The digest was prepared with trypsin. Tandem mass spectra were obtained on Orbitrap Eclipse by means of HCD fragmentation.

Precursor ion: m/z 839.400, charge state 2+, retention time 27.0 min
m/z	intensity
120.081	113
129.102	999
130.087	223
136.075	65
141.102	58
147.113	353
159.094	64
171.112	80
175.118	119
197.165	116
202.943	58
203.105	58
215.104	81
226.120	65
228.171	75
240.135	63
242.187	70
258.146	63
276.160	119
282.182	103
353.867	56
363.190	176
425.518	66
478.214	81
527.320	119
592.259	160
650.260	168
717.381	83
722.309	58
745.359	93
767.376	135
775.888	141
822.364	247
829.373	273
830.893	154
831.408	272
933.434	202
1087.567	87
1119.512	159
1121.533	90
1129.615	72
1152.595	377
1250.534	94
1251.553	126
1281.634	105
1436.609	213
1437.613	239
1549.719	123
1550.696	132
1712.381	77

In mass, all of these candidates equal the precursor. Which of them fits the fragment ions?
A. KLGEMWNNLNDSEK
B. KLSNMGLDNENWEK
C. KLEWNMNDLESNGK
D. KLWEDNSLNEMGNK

A, that is, KLGEMWNNLNDSEK.

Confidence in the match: high, 99%
Ion assignments:
y1	147.113
y2	276.160
y3	363.190
y4	478.214
y5	592.259
y8	933.434
y9	1119.512
y10	1250.534
y12	1436.609
y13	1549.719
b2	242.187
b6	745.359
y1-H2O	129.102
y1-NH3	130.087
y2-H2O	258.146
b3-NH3	282.182
a6	717.381
p-NH3 2+	830.893
imm(W)	159.094
y12 13C	1437.613